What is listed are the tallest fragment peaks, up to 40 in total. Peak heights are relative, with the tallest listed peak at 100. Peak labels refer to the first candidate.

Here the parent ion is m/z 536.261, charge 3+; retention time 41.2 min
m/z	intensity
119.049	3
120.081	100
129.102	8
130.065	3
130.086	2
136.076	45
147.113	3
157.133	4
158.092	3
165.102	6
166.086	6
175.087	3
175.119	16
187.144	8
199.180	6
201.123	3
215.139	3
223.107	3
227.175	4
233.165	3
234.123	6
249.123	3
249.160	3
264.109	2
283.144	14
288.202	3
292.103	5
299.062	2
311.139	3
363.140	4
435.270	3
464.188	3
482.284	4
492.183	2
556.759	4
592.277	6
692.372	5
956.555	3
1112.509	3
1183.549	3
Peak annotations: y1 +R = 175.12 | y2 +L = 288.20 | y3 +F = 435.27 | y5 +QE = 692.37 | y9 = 1112.51 | y9 2+ = 556.76 | y10 +A = 1183.55 | y10 2+ = 592.28 | b2 +FY = 311.14 | y1-NH3 = 158.09 | a2 = 283.14 | int. GN(-17.03)H = 292.10 | int. AGN(-17.03)H = 363.14 | int. N(-17.03)HEQ = 492.18 | Imm-F = 120.08 | Imm-Y = 136.08
Rank 1: FYLAGN(-17.03)HEQEFLR - 70%
Neutral mass: 1605.761 Da

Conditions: Proteins were subjected to digestion with trypsin. Acquired with HCD fragmentation.